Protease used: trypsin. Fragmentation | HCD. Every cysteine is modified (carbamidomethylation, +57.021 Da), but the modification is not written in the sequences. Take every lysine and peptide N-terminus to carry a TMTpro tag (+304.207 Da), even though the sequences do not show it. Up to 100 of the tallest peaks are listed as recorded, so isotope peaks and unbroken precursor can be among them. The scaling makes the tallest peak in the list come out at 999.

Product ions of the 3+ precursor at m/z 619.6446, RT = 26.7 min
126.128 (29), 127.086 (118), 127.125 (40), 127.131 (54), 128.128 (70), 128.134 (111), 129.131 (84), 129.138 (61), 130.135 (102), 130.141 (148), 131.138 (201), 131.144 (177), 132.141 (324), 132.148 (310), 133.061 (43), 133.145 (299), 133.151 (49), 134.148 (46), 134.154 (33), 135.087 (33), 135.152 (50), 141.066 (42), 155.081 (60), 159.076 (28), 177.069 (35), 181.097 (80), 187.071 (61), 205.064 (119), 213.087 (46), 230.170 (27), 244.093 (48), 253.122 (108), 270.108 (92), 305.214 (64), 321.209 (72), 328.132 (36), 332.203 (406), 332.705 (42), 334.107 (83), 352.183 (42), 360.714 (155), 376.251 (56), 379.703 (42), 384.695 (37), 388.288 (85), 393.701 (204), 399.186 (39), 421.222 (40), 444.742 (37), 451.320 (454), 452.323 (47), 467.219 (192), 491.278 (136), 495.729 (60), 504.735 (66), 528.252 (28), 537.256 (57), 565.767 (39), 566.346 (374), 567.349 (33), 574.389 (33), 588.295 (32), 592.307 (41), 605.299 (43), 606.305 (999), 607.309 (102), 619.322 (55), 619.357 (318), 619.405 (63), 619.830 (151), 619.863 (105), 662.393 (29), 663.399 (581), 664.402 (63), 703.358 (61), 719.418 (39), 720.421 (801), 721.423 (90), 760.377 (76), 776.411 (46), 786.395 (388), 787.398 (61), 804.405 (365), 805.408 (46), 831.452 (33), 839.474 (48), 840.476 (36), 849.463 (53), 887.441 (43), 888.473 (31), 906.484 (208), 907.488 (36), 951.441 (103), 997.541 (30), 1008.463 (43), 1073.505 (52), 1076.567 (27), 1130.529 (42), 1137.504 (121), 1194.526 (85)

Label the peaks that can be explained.
451.32 y1 +K, 566.35 y2 +D, 663.40 y3 +P, 332.20 y3++, 720.42 y4 +G, 360.71 y4++, 849.46 y5 +E, 906.48 y6 +G, 376.25 b1 +A, 491.28 b2 +D, 606.31 b3 +D, 703.36 b4 +P, 804.41 b5 +T, 951.44 b6 +M[Oxidation], 1008.46 b7 +G, 1137.50 b8 +E, 1194.53 b9 +G, 831.45 y5-H2O, 888.47 y6-H2O, 444.74 y6-H2O++, 588.30 b3-H2O, 786.40 b5-H2O, 887.44 b6-CH4SO, 1073.51 b8-CH4SO, 1130.53 b9-CH4SO, 776.41 a5, 127.09 int(GP-CO), 155.08 int(GP), 159.08 int(GE-CO), 177.07 int(M[Oxidation]G-CO), 187.07 int(GE), 205.06 int(M[Oxidation]G), 213.09 int(DP), 244.09 int(GEG), 270.11 int(GPD), 334.11 int(M[Oxidation]GE), 305.21 intact tag, 126.13 tag reporter, 127.13 tag reporter, 127.13 tag reporter, 128.13 tag reporter, 128.13 tag reporter, 129.13 tag reporter, 129.14 tag reporter, 130.14 tag reporter, 130.14 tag reporter, 131.14 tag reporter, 131.14 tag reporter, 132.14 tag reporter, 132.15 tag reporter, 133.15 tag reporter, 133.15 tag reporter, 134.15 tag reporter, 134.15 tag reporter, 135.15 tag reporter, 332.71 y3++ M+1, 452.32 y1 M+1, 567.35 y2 M+1, 607.31 b3 M+1, 664.40 y3 M+1, 721.42 y4 M+1, 787.40 b5-H2O M+1, 805.41 b5 M+1, 907.49 y6 M+1

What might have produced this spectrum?
ADDPTM[Oxidation]GEGPDK, high

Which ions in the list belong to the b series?
b1, b2, b3, b4, b5, b6, b7, b8 and b9.